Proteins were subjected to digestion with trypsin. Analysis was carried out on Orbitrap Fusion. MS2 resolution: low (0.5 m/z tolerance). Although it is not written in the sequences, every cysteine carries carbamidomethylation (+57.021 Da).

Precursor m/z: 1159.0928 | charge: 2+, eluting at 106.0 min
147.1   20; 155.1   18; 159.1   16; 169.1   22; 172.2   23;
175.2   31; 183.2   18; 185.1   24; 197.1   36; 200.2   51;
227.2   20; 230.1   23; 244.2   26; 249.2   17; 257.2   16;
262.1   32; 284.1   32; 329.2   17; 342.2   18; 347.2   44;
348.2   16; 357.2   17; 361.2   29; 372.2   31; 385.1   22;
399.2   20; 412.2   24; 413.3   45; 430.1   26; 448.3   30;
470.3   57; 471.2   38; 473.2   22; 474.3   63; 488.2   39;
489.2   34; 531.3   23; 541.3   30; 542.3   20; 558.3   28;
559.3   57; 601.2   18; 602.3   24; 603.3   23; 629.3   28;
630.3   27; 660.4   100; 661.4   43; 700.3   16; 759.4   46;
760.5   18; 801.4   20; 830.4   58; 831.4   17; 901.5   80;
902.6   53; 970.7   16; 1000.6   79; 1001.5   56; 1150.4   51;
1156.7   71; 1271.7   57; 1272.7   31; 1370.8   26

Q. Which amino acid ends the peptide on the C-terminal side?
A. Arginine, i.e. R.

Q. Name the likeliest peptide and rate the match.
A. QAFTGAAGDQVDGVVAAVGELVSR - 99%

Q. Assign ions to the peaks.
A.
a2 172.2
y1 175.2
b2-NH3 183.2
b2 200.2
y2-H2O 244.2
y2 262.1
b3-H2O 329.2
b3 347.2
y3 361.2
b4-H2O 430.1
b4 448.3
y4 474.3
b5-NH3 488.2
b6-H2O 558.3
b6-NH3 559.3
b7-H2O 629.3
y6 660.4
y6 isotope 661.4
y7 759.4
y7 isotope 760.5
b9-H2O 801.4
y8 830.4
y8 isotope 831.4
y9 901.5
y9 isotope 902.6
y10 1000.6
y10 isotope 1001.5
p-H2O²⁺ 1150.4
y12 1156.7
y13 1271.7
y13 isotope 1272.7
y14 1370.8

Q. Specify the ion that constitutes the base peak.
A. The m/z 660.4 peak is y6, meaning the last 6 residues (GELVSR), charge 1+.

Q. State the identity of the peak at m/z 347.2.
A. The signal at m/z 347.2 is annotated b3: the first 3 residues (QAF), charge 1+.

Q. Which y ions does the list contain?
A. y1, y2, y3, y4, y6, y7, y8, y9, y10, y12, y13 and y14.

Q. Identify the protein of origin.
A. Adenylosuccinate lyase (purB, A0R4I6), residues 438 to 461.